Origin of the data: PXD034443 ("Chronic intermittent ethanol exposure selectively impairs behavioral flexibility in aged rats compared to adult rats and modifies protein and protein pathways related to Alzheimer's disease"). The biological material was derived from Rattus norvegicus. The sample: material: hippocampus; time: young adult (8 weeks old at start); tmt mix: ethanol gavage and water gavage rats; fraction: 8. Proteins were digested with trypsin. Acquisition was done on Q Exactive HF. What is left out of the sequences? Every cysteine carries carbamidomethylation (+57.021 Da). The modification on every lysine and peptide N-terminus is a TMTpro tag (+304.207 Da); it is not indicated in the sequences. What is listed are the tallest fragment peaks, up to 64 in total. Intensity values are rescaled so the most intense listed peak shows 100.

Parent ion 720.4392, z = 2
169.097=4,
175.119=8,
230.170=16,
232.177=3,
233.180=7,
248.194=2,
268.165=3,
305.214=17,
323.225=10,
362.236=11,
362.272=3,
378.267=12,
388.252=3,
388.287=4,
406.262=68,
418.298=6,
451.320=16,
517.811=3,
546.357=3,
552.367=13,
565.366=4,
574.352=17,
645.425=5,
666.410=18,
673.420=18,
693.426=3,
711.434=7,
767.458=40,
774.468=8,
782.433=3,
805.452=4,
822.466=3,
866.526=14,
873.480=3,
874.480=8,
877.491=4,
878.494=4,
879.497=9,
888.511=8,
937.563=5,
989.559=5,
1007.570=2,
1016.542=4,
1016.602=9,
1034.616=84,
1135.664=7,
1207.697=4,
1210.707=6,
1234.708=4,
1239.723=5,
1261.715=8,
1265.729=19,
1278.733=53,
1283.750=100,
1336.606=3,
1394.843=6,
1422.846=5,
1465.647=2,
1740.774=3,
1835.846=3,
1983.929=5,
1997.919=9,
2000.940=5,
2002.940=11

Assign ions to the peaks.
451.320 (y1 +K), 552.367 (y2 +T), 666.410 (y3 +N), 767.458 (y4 +T), 866.526 (y5 +V), 937.563 (y6 +A), 1034.616 (y7 +P), 517.811 (y7++), 406.262 (b1 +T), 574.352 (b3 +PA), 673.420 (b4 +V), 774.468 (b5 +T), 888.511 (b6 +N), 989.559 (b7 +T), 1016.602 (y7-H2O), 378.267 (a1), 546.357 (a3), 645.425 (a4), 711.434 (parent-H2O++), 169.097 (int(PA)), 268.165 (int(PAV)), 305.214 (whole tag)

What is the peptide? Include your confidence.
TPAVTNTK
ID confidence: 0.99
Runners-up: none found

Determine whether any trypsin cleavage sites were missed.
No.

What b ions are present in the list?
b1, b3, b4, b5, b6 and b7.